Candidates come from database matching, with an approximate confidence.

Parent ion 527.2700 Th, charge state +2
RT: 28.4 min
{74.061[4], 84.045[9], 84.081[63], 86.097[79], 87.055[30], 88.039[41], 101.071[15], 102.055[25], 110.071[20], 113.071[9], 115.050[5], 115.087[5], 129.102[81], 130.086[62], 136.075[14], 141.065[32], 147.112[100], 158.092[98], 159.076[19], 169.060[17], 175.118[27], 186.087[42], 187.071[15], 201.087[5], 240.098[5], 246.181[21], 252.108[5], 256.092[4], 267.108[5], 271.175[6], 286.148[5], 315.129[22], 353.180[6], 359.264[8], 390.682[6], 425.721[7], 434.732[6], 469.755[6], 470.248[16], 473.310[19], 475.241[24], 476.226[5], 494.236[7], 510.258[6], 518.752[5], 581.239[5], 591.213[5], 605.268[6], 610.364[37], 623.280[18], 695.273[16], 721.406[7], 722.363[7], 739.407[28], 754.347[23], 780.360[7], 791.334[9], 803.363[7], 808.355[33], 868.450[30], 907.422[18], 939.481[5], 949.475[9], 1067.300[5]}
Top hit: NAEQ[Deamidated]HNLVK (0.99)
Modifications: deamidation on Q4; Mass error: +0.4 ppm; Explained intensity: 73%; Source protein: Small ribosomal subunit protein uS10 (RPS20, P38701); Position in protein: 44-52; Neutral mass: 1052.525 Da; Residues the ladder does not order: none
Peaks accounted for:
84.045  imm. E-H2O
84.081  imm. K-NH3
86.097  imm. L/I
87.055  a1
102.055  imm. E
110.071  imm. H
129.102  y1-H2O
130.086  y1-NH3
147.112  y1
158.092  a2
169.060  b2-NH3
186.087  b2
201.087  internal AE
246.181  y2
252.108  internal HN
267.108  internal Q[Deamidated]H
315.129  b3
359.264  y3
425.721  y7-H2O 2+
434.732  y7 2+
470.248  y8 2+
473.310  y4
494.236  internal Q[Deamidated]HNL
518.752  parent-NH3 2+
610.364  y5
695.273  b6
739.407  y6
780.360  a7
791.334  b7-NH3
808.355  b7
868.450  y7
907.422  b8
939.481  y8

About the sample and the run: The sample was obtained from Saccharomyces cerevisiae. Sample details: material: whole cell lysate, affinity pulldown eluate; medium: YPD; time: mid-exponential phase. Digested with trypsin. Instrument used: Q Exactive.